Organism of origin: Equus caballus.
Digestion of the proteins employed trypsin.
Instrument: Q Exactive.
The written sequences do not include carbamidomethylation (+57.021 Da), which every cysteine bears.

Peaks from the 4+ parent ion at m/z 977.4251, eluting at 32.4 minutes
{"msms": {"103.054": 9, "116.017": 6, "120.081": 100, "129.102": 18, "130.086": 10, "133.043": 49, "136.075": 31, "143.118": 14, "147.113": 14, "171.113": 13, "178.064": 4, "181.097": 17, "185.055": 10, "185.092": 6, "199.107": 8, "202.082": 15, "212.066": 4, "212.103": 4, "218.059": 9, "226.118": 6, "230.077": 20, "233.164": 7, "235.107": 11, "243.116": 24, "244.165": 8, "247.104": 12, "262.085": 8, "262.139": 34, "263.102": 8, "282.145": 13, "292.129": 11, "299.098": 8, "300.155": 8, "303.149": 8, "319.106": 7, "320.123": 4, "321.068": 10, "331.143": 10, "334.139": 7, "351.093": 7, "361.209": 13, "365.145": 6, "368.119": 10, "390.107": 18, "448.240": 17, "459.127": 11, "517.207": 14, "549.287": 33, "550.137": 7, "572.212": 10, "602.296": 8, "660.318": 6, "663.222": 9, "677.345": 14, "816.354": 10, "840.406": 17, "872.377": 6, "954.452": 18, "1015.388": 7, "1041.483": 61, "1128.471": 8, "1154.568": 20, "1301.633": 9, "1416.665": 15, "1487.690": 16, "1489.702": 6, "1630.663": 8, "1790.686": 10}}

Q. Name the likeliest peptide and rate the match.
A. DNCCILDERFGSYCPTTCGIADFLSNYQTSVDK
Match probability: 0.99
Not ruled out: none close

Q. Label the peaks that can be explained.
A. {"imm F": 120.081, "y1-H2O+": 129.102, "y1-NH3+": 130.086, "imm C(cam)": 133.043, "imm Y": 136.075, "int. GI-CO": 143.118, "y1+": 147.113, "int. GI": 171.113, "int. PT-H2O": 181.097, "int. PT": 199.107, "a2+": 202.082, "b2-H2O+": 212.066, "int. CG": 218.059, "b2+": 230.077, "int. DF-CO": 235.107, "int. TC": 262.085, "y2+": 262.139, "int. DF": 263.102, "int. PTT-H2O": 282.145, "int. YQ": 292.129, "int. PTT": 300.155, "int. TCG": 319.106, "int. CC": 321.068, "int. CGI": 331.143, "int. ADF": 334.139, "y3+": 361.209, "int. SNY": 365.145, "b3+": 390.107, "y4+": 448.240, "int. PTTCG": 517.207, "y5+": 549.287, "b4+": 550.137, "y6-NH3+": 660.318, "b5+": 663.222, "y6+": 677.345, "y7+": 840.406, "y8+": 954.452, "y9+": 1041.483, "y10+": 1154.568, "y11+": 1301.633, "y12+": 1416.665, "y13+": 1487.690, "b13+": 1630.663, "b14+": 1790.686}

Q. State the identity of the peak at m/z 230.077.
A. Identity of m/z 230.077: b2+ - the first 2 residues (DN), charge 1+.

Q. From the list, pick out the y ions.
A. y1, y2, y3, y4, y5, y6, y7, y8, y9, y10, y11, y12 and y13.

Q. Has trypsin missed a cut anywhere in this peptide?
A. Total missed: 1 (after R9).